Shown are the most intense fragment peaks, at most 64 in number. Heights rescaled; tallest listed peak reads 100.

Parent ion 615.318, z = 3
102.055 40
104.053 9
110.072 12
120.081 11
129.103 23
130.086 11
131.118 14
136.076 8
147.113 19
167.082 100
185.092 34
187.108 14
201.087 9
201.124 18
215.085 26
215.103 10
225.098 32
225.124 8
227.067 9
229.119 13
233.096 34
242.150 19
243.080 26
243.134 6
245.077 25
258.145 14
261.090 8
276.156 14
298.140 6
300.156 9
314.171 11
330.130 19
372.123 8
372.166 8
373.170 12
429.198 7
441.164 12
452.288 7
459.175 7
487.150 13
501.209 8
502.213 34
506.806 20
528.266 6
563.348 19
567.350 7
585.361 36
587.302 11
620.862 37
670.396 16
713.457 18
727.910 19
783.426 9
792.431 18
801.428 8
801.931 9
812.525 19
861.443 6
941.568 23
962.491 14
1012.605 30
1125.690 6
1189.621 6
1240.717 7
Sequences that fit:
#1 EMQ[+0.9840]DVDLAEVKPLVEK 0.99
PTMs: deamidation on Q3
Molecular formula: C80H134N18O29S
Monoisotopic mass: 1842.9285 Da
Explained intensity: 60%
Backbone bonds with an ion: 12 of 15
Protein: Protein NDRG1 (NDRG1, Q92597)
Location: 4-19
Neutral mass: 1842.932 Da
Ions assigned: y1 (147.113) | y2 (276.156) | y5 (585.361) | y6 (713.457) | y7 (812.525) | y8 (941.568) | y9 (1012.605) | y9^2+ (506.806) | y10 (1125.690) | y10^2+ (563.348) | y11 (1240.717) | y11^2+ (620.862) | y12^2+ (670.396) | y13^2+ (727.910) | y14^2+ (792.431) | b2 (261.090) | y1-H2O (129.103) | y1-NH3 (130.086) | y2-H2O (258.145) | y5-H2O (567.350) | y14-H2O^2+ (783.426) | b2-H2O (243.080) | b3-H2O (372.123) | b4-H2O (487.150) | a1 (102.055) | a2 (233.096) | int. DV-CO (187.108) | int. AE (201.087) | int. DL-CO (201.124) | int. DV (215.103) | int. DL (229.119) | int. Q[+0.9840]D (245.077) | int. DLA (300.156) | int. LAE (314.171) | int. DVD (330.130) | int. DLAE (429.198) | int. Q[+0.9840]DVD (459.175) | imm M (104.053)

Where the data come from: The sample material stems from Homo sapiens. The sample: material: saliva; clinical group: healthy; fraction: 4. Digestion was done with trypsin. The technique used to fragment the peptides was HCD.